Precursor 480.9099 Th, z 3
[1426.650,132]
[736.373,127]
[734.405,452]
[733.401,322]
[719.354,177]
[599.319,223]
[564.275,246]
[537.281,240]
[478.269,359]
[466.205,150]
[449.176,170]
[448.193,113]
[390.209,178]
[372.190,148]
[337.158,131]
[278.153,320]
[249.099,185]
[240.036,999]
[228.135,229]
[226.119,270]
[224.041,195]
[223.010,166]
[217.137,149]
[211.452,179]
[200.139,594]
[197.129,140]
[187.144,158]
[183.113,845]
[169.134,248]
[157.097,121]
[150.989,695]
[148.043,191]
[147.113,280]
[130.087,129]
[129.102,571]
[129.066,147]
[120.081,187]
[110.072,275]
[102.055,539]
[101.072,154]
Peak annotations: 147.11 y(1), 278.15 y(2), 478.27 y(4), 337.16 b(3), 466.21 b(4), 129.10 y(1)-H2O, 130.09 y(1)-NH3, 249.10 b(2)-NH3, 448.19 b(4)-H2O, 449.18 b(4)-NH3, 101.07 a(1), 102.06 immonium E, 110.07 immonium H
Assignment: QHAEPGETITVMK
Conf.: 90%
Modifications: none; Share of listed intensity explained: 30%; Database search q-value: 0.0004; Protein match: Uroporphyrinogen-III synthase (hemD, P21248); Organism: Bacillus subtilis

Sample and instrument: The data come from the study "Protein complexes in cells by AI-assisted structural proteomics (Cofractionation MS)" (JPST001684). Sampled organism(s): Bacillus subtilis subsp. subtilis str. 168. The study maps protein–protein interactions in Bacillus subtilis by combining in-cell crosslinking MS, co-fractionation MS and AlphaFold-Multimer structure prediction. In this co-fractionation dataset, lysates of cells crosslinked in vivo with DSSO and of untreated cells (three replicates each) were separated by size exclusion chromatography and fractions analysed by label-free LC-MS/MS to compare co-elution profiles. Protease: trypsin. Instrument used: Q Exactive.